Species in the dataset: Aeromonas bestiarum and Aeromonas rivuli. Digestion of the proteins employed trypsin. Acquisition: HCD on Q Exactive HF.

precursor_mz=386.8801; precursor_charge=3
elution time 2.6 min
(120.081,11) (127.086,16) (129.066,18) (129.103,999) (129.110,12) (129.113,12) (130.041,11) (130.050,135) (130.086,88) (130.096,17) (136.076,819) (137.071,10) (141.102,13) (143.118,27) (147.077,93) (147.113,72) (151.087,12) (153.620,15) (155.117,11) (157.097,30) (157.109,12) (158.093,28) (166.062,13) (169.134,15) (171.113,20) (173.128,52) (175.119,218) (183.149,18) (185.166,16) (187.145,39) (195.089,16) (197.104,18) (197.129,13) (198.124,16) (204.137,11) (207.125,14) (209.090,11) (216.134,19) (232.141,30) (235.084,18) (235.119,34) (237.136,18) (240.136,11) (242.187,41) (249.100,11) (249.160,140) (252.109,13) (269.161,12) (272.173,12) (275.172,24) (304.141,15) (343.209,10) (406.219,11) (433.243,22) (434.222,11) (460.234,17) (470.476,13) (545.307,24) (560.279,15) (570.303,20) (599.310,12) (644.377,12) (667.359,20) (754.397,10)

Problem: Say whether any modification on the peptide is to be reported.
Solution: The answer is no.

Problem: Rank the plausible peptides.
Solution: YLKSPHGTKQ, probability 99%

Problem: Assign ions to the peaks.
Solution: 136.076 (imm. Y); 249.160 (a2); 130.050 (y1-NH3); 147.077 (y1); 275.172 (y2); 433.243 (y4); 570.303 (y5); 667.359 (y6); 129.066 (y1-H2O); 434.222 (b8-NH3^2); 754.397 (y7)